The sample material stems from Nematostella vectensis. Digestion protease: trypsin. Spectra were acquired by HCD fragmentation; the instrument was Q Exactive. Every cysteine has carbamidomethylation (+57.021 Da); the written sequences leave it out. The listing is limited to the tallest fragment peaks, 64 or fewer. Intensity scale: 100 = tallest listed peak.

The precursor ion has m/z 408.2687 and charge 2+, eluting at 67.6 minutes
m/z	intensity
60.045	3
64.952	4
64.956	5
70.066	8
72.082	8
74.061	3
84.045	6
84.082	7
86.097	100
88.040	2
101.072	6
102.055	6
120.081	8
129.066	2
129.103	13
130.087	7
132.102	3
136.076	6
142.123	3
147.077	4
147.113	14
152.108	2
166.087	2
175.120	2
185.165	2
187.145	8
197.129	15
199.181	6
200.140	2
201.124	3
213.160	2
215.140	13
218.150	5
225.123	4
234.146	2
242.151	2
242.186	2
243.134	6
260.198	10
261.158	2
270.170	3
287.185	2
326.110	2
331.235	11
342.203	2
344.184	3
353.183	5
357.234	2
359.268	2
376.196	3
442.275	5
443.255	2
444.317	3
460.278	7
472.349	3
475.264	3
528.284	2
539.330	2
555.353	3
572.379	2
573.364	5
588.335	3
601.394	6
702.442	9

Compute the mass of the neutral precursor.
The value is 814.523 Da, the product of (m/z − 1.00728) and 2.

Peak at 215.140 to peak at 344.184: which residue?
It works out to 129.044, which fits glutamate (E) (residue mass 129.043).

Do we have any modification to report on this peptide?
Modifications to report: none.

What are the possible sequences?
LTELVLK 99%

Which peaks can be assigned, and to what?
imm. V = 72.08; imm. T = 74.06; imm. E-H2O = 84.05; imm. K-NH3 = 84.08; imm. L/I = 86.10; imm. E = 102.06; y1-H2O = 129.10; y1-NH3 = 130.09; y1 = 147.11; int LV-CO = 185.17; a2 = 187.15; b2-H2O = 197.13; int LV = 213.16; b2 = 215.14; int EL-H2O = 225.12; y2-H2O = 242.19; int EL = 243.13; y2 = 260.20; int ELV = 342.20; b3 = 344.18; y3 = 359.27; int TELV = 443.26; y4 = 472.35; y5 = 601.39; y6 = 702.44